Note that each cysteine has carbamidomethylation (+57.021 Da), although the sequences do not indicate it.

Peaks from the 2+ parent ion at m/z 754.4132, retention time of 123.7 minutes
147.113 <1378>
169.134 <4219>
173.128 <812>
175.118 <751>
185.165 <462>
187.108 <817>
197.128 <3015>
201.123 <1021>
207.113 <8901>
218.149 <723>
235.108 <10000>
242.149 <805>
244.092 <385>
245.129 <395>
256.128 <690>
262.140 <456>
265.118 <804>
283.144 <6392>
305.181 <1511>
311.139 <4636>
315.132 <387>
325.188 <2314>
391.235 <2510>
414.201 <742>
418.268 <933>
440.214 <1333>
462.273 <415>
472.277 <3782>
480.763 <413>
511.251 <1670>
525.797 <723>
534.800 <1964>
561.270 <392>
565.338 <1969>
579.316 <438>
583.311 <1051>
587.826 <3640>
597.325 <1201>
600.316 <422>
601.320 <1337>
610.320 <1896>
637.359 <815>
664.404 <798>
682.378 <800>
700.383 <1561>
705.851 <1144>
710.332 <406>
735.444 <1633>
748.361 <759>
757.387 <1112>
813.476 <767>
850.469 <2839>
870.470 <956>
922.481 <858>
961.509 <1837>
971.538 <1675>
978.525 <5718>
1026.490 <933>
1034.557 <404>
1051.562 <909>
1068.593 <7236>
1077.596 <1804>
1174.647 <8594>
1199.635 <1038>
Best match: SFVPVQDAVFLSAK, probability 99%
Modified residues: none
Theoretical neutral mass: 1506.8082 Da
Precursor mass error: +2.4 ppm
Organism: Bdellovibrio bacteriovorus
Neutral mass: 1506.812 Da
Fragment ions:
m/z 147.113: y1
m/z 218.149: y2
m/z 305.181: y3
m/z 418.268: y4
m/z 565.338: y5
m/z 664.404: y6
m/z 735.444: y7
m/z 850.469: y8
m/z 978.525: y9
m/z 1077.596: y10
m/z 1174.647: y11
m/z 587.826: y11++
m/z 637.359: y12++
m/z 235.108: b2
m/z 201.123: y2-NH3
m/z 961.509: y9-NH3
m/z 480.763: y9-H2O++
m/z 579.316: y11-NH3++
m/z 207.113: a2
m/z 169.134: internal-VP-CO
m/z 197.128: internal-VP
m/z 244.092: internal-QD
m/z 315.132: internal-QDA
m/z 325.188: internal-PVQ
m/z 414.201: internal-VQDA
m/z 440.214: internal-PVQD
m/z 511.251: internal-PVQDA
m/z 610.320: internal-PVQDAV

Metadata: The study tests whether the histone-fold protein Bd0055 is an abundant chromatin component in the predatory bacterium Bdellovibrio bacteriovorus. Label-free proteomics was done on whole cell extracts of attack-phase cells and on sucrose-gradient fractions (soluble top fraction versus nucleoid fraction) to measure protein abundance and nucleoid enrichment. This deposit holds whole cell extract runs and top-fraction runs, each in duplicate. Conditions of this sample: organism: Bdellovibrio bacteriovorus; material: cells; extract: whole cell extract; method: Q Exactive, HCD, 120 min gradient. The digesting enzyme was trypsin. Fragmentation technique: HCD.